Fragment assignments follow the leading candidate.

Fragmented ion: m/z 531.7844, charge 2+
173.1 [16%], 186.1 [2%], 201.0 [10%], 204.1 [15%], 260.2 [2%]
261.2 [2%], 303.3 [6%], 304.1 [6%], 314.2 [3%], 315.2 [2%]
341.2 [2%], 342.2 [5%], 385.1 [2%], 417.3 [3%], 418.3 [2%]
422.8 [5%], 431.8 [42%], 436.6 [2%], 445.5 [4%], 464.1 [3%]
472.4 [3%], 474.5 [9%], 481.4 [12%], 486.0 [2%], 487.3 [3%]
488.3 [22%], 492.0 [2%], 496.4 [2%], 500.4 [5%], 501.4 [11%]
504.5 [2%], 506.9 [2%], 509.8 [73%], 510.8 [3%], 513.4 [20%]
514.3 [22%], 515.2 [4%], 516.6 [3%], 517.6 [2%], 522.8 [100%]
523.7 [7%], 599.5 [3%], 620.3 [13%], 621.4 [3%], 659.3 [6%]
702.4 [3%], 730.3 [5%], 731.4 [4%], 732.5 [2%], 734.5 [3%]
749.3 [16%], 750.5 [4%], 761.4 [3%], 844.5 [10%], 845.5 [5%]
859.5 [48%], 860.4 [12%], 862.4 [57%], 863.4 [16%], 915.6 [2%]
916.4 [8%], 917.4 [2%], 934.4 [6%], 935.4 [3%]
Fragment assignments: 173.1 = a2 | 186.1 = y2-H2O | 201.0 = b2 | 204.1 = y2 | 314.2 = b3 | 431.8 = y7^2 | 481.4 = y8^2 | 522.8 = parent-H2O^2 | 599.5 = b5 | 620.3 = y5 | 621.4 = y5 isotope | 749.3 = y6 | 750.5 = y6 isotope | 844.5 = y7-H2O | 859.5 = b7 | 860.4 = b7 isotope | 862.4 = y7 | 863.4 = y7 isotope | 916.4 = b8 | 917.4 = b8 isotope
ID: TVLERMEGK
Confidence: very strong
Other contenders: -
PTMs: none
Mass error: +0.3 ppm
Intensity explained: 58%
Bond coverage: 7 of 8
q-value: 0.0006
Protein's organism: Bacillus subtilis
Residues whose order the peaks leave open: M6-E7

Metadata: Organism(s): Bacillus subtilis subsp. subtilis str. 168. The sample: strain: 168 trp+; material: cells; extract: Lys-C digest; method: LTQ Orbitrap Elite, CID. Fragmentation was carried out by CID. Low-resolution MS/MS; allow 0.5 m/z on fragment masses.